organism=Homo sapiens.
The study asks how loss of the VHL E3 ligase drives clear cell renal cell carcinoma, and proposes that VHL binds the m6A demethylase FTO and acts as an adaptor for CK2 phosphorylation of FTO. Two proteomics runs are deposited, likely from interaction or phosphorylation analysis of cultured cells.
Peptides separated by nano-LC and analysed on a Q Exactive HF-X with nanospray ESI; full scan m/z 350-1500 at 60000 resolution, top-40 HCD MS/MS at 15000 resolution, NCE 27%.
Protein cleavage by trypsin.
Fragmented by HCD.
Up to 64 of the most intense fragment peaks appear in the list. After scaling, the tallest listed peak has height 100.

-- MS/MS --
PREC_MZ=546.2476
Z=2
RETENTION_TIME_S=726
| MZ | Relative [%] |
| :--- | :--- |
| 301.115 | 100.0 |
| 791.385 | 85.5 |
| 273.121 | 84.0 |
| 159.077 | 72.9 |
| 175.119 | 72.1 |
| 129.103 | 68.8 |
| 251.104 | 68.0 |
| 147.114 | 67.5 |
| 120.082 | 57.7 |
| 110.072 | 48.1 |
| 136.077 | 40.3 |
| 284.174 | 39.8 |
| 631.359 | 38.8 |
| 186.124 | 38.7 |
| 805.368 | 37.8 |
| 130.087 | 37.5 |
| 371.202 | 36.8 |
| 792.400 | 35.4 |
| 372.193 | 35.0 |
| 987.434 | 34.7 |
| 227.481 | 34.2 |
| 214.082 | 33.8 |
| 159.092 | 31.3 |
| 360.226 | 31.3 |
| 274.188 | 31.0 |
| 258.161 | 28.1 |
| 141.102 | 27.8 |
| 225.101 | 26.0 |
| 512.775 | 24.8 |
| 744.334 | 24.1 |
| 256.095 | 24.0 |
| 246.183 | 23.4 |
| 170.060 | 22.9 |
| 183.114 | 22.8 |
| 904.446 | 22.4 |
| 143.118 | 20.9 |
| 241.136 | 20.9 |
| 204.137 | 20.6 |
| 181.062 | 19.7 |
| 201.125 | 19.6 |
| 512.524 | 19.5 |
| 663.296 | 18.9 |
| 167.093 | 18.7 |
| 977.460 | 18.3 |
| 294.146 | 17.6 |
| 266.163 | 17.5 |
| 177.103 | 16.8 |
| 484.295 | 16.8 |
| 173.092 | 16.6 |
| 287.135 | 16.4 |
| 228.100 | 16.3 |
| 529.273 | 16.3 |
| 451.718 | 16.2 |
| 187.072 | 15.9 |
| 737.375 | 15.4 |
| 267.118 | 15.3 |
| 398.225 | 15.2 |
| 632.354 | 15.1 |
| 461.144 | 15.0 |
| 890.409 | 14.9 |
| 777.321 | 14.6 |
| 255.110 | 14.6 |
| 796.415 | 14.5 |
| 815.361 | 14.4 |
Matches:
1) NE(cam)C(cam)FLSHK (low)
2) (cam)-NEC(cam)FLSHK (low)
Positional isomers that this scan does not fully resolve.
Protein: Albumin (ALB, P02769)
Protein's organism: Bos taurus
Neutral mass: 1090.481 Da
Explained peaks (top candidate): [(110.072, "imm. H"), (120.082, "imm. F"), (129.103, "y1-H2O"), (130.087, "y1-NH3"), (147.114, "y1"), (266.163, "y2-H2O"), (273.121, "a2"), (284.174, "y2"), (301.115, "b2"), (371.202, "y3"), (461.144, "b3"), (484.295, "y4"), (631.359, "y5"), (791.385, "y6"), (977.460, "y7")]